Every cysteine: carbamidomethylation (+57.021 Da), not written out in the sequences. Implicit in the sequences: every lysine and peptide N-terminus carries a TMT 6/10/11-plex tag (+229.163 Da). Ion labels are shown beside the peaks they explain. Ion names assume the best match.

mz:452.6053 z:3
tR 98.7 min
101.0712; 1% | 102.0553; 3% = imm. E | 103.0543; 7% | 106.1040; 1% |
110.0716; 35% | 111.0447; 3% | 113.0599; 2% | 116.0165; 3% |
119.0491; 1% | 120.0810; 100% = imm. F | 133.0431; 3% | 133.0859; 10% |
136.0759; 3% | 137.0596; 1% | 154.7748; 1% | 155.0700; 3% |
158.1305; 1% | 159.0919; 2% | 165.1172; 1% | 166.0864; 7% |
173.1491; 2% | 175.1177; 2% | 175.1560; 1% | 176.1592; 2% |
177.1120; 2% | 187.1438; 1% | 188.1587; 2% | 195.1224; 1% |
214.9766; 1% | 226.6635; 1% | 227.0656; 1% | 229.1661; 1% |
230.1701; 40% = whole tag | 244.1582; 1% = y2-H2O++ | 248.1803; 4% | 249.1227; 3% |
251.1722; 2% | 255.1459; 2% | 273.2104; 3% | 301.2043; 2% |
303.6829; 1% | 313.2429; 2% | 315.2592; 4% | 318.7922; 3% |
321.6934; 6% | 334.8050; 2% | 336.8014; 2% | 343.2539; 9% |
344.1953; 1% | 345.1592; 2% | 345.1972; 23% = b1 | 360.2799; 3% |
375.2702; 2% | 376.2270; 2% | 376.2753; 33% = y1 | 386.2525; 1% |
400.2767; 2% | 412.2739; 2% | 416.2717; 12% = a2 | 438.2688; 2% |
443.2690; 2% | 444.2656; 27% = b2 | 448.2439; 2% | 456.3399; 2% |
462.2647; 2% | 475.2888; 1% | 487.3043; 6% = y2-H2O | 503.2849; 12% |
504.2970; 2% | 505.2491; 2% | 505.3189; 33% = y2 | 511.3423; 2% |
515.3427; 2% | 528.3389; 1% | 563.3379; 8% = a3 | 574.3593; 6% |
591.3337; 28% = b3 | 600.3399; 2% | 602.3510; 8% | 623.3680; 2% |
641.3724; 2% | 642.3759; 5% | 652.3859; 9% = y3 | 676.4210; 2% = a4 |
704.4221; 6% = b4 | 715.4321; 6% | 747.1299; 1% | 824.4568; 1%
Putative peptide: DVFLFEK (95%)
PTMs: only the fixed ones
Formula: C60[13C]8H104N10[15N]2O16
Precursor mass error: +2.8 ppm
Intensity explained: 59%
Bonds covered: 6 of 6
Organism: Canis lupus
Observed mass: 1354.794 Da
Stretches of unproven order: none

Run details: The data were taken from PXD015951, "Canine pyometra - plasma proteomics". The sample was taken from Canis lupus familiaris. Experimental condition: material: blood plasma. The proteins had been digested by trypsin. Spectrometer: Q Exactive Plus.